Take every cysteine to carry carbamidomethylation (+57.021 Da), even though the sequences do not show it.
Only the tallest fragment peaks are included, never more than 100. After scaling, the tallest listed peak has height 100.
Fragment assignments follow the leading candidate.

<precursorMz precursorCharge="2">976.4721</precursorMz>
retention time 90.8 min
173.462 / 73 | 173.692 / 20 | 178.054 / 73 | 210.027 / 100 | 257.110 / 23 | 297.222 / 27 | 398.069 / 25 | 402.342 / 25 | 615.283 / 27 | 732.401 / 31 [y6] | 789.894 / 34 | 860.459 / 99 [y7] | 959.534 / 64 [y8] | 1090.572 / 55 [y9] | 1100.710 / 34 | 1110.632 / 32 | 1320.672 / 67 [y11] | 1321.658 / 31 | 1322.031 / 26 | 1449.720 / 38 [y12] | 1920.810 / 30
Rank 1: SLTNSETEMVQQTQSLR
Assignment confidence: probable, 90%
Other candidates: n/a
Formula: C78H134N24O32S
Monoisotopic mass: 1950.9317 Da
Explained intensity: 38%
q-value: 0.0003
From protein: Tripartite motif-containing protein 5 (TRIM5, Q9C035)
Location: 213-229
Organism: Homo sapiens
Order taken from the database: S1-S5, T7-E8, Q12-R17

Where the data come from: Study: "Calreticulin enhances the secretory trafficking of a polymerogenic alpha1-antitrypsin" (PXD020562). Material from Homo sapiens was analysed. Cleavage enzyme: trypsin. Fragmentation type: HCD.